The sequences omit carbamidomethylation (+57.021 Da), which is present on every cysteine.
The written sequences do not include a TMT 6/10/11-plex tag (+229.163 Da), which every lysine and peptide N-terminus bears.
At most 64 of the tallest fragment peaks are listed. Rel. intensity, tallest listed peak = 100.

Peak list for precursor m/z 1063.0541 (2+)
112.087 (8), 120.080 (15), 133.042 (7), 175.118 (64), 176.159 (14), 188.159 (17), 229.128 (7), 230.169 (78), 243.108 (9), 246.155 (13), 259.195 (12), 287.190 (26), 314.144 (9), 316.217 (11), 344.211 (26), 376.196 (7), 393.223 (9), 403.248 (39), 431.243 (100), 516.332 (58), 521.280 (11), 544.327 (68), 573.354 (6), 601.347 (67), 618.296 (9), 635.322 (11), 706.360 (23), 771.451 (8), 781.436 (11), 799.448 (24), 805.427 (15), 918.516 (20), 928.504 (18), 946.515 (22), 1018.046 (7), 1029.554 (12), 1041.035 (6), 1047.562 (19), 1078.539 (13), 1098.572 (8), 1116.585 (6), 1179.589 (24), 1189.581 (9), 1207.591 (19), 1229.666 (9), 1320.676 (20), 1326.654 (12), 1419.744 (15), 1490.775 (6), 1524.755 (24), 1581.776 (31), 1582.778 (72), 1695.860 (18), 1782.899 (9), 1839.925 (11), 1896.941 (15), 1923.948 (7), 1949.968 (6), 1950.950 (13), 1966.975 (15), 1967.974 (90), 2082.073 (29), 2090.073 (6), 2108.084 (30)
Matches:
1. GGSLGPTFTCLVANQFAR, probability 0.99
Monoisotopic mass: 2124.0989 Da
Intensity explained: 72%
Backbone bonds with an ion: 16 of 17
Protein match: Uncharacterized protein (NEMVEDRAFT_v1g142064, A7T1P5)
Taxon: Nematostella vectensis
Neutral mass: 2124.094 Da
Identified fragments: {"R-NH3 immonium": 112.087, "F immonium": 120.080, "C(cam) immonium": 133.042, "y1": 175.118, "y2-NH3": 229.128, "whole tag": 230.169, "int(NQ)": 243.108, "y2": 246.155, "a1": 259.195, "b1": 287.190, "int(ANQ)": 314.144, "a2": 316.217, "b2": 344.211, "y3-NH3": 376.196, "y3": 393.223, "a3": 403.248, "b3": 431.243, "a4": 516.332, "y4": 521.280, "b4": 544.327, "a5": 573.354, "b5": 601.347, "y5-NH3": 618.296, "y5": 635.322, "y6": 706.360, "a7": 771.451, "b7-H2O": 781.436, "b7": 799.448, "y7": 805.427, "y8": 918.516, "b8-H2O": 928.504, "b8": 946.515, "b9-H2O": 1029.554, "b9": 1047.562, "y9": 1078.539, "y10": 1179.589, "b10-H2O": 1189.581, "b10": 1207.591, "b11": 1320.676, "y11": 1326.654, "b12": 1419.744, "b13": 1490.775, "y13": 1524.755, "y14": 1581.776}

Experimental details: Sample species: Nematostella vectensis. Recorded for this sample: material: decellularized mesoglea (extracellular matrix). For digestion, trypsin was used. Instrument = Q Exactive.